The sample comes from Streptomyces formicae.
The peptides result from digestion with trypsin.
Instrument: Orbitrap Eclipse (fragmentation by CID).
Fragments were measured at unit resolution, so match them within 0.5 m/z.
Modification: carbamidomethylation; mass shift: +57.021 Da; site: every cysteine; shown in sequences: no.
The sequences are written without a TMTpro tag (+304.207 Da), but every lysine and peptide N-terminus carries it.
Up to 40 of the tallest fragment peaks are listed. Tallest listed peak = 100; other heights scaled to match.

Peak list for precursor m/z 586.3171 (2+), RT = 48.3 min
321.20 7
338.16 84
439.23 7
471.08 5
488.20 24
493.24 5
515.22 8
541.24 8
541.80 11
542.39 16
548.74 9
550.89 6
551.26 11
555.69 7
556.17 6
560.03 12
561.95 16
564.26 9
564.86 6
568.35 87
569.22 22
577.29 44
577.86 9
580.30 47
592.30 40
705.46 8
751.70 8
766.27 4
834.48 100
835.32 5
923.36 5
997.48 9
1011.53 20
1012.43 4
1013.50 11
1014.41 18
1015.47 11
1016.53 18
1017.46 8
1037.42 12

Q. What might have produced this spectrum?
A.
  TADIEYR (99%)

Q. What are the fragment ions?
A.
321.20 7 y2-NH3
338.16 84 y2
439.23 7 ?
471.08 5 ?
488.20 24 ?
493.24 5 ?
515.22 8 ?
541.24 8 ?
541.80 11 ?
542.39 16 ?
548.74 9 ?
550.89 6 ?
551.26 11 ?
555.69 7 ?
556.17 6 ?
560.03 12 ?
561.95 16 ?
564.26 9 a3
564.86 6 ?
568.35 87 ?
569.22 22 ?
577.29 44 p-H2O²⁺
577.86 9 ?
580.30 47 y4
592.30 40 b3
705.46 8 b4
751.70 8 ?
766.27 4 y6
834.48 100 b5
835.32 5 b5+i
923.36 5 ?
997.48 9 b6
1011.53 20 ?
1012.43 4 ?
1013.50 11 ?
1014.41 18 ?
1015.47 11 ?
1016.53 18 ?
1017.46 8 ?
1037.42 12 ?

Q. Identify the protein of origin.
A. Glycine--tRNA ligase (glyQS, A0ABY3WQY6), residues 265 to 271.

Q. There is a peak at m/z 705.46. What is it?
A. Peak at m/z 705.46, assigned b4: the first 4 residues (TADI), charge 1+.

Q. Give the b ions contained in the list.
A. b3, b4, b5 and b6.

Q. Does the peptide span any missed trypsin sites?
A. Zero missed sites.